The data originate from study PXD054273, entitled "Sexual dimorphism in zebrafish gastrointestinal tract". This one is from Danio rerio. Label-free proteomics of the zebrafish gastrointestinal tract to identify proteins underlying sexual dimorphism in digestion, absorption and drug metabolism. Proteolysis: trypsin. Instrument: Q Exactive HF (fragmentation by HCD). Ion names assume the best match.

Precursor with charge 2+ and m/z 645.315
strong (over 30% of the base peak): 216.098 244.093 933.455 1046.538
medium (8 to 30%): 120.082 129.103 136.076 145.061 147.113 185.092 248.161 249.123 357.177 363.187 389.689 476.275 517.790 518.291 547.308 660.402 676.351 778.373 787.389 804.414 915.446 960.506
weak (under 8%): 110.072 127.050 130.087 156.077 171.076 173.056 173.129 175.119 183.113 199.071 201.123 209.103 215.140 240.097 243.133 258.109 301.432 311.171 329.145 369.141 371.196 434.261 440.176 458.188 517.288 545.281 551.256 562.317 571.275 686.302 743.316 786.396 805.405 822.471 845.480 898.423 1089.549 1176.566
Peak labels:
147.113 → y1
248.161 → y2
363.187 → y3
476.275 → y4
547.308 → y5
676.351 → y6
804.414 → y7
933.455 → y8
1046.538 → y9
173.056 → b1
244.093 → b2
357.177 → b3
743.316 → b6
129.103 → y1-H2O
130.087 → y1-NH3
786.396 → y7-H2O
787.389 → y7-NH3
915.446 → y8-H2O
145.061 → a1
216.098 → a2
215.140 → int(IE-CO)
240.097 → int(EQ-H2O)
243.133 → int(IE)
258.109 → int(EQ)
329.145 → int(QEA)
458.188 → int(EQEA)
Best candidate: [+57.0215]-DAIEQEAIDTK, probability 55%; alternatively D[+57.0215]AIEQEAIDTK, probability 35%
Localization is not certain.
Taxon: Danio rerio